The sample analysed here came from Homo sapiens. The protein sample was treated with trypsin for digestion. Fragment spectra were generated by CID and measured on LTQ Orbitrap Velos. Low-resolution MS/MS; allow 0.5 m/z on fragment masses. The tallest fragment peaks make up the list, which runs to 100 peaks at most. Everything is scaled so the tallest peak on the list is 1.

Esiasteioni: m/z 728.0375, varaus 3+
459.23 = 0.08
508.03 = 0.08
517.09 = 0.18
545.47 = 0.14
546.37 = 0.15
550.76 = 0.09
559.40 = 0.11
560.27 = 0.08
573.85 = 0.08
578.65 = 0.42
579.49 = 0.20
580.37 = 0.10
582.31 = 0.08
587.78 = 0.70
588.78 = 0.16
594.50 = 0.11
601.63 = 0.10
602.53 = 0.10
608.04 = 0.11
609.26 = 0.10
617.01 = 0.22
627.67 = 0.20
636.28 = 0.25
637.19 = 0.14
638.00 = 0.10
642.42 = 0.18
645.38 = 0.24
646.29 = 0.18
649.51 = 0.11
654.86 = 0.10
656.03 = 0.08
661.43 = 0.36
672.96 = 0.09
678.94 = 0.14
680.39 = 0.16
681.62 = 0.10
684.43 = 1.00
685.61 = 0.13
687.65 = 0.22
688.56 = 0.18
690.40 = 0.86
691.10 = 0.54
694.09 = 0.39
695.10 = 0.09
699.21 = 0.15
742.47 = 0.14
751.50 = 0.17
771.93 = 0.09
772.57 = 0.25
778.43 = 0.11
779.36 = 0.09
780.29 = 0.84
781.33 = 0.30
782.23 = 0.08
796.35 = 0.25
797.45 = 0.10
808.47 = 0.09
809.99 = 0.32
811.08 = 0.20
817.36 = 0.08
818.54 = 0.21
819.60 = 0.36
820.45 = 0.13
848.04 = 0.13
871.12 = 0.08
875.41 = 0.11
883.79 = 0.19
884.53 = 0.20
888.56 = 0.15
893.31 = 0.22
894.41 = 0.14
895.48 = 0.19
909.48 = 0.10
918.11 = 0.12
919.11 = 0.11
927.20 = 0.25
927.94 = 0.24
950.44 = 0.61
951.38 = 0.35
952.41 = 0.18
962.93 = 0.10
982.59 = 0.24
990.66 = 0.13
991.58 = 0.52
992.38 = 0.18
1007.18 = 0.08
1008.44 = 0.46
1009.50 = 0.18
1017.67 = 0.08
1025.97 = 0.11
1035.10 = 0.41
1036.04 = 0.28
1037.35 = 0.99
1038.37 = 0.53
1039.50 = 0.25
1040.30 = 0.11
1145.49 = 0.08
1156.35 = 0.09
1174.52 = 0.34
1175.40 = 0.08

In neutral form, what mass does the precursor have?
By the relation M = (m/z − 1.00728) × 3, M is 2181.091 Da.

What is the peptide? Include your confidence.
ISGASEK[+8.0142]DIVHSGLAYTMER[+10.0083]
Estimated probability: 99%

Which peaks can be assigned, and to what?
- y10 2+, 587.78
- b12 2+, 617.01
- b13 2+, 645.38
- y18 3+, 661.43
- y19 3+, 690.40
- y12 2+, 694.09
- y13 2+, 751.50
- y6, 780.29
- y6 iso1, 781.33
- b8, 796.35
- b8 iso1, 797.45
- b16-H2O 2+, 809.99
- y14 2+, 819.60
- y7, 893.31
- y7 iso1, 894.41
- b9, 909.48
- y8, 950.44
- y8 iso1, 951.38
- y17 2+, 962.93
- y18 2+, 991.58
- b10, 1008.44
- b10 iso1, 1009.50
- y19 2+, 1035.10
- y9, 1037.35
- y9 iso1, 1038.37
- b11, 1145.49
- y10, 1174.52
- y10 iso1, 1175.40